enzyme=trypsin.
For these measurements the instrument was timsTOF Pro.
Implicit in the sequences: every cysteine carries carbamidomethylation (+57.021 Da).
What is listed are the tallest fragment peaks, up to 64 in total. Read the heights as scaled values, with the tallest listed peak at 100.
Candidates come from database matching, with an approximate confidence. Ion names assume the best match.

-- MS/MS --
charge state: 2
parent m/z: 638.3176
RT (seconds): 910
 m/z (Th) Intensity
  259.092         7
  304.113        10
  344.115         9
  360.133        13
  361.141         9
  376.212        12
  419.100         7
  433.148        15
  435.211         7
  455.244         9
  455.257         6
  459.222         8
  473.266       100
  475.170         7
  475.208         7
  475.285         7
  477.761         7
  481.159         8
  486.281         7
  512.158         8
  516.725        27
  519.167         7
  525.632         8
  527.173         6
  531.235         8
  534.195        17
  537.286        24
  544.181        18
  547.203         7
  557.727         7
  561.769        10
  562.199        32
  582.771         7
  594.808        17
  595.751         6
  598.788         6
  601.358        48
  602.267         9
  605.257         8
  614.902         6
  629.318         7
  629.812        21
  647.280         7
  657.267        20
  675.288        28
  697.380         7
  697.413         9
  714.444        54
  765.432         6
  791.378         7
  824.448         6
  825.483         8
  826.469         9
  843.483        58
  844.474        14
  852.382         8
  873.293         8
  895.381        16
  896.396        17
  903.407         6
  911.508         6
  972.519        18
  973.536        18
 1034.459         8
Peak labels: 259.092 -> int. EE; 304.113 -> b3; 360.133 -> int. TEE; 376.212 -> y3; 433.148 -> b4; 455.257 -> y4-H2O; 473.266 -> y4; 477.761 -> y8-H2O 2+; 534.195 -> a5; 537.286 -> y9 2+; 544.181 -> b5-H2O; 562.199 -> b5; 594.808 -> y10 2+; 601.358 -> y5; 629.318 -> parent-H2O 2+; 629.812 -> parent-NH3 2+; 647.280 -> a6; 657.267 -> b6-H2O; 675.288 -> b6; 697.413 -> y6-NH3; 714.444 -> y6; 825.483 -> y7-H2O; 826.469 -> y7-NH3; 843.483 -> y7; 972.519 -> y8
Peptide: SDTEEIKPQTK [99%]
Modified residues: none
Explained intensity: 62%
Backbone bonds with an ion: 8 of 10
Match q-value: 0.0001
Measured neutral mass: 1274.621 Da
Specificity: one end was not made by the enzyme
Order not shown by the fragments: Q9-K11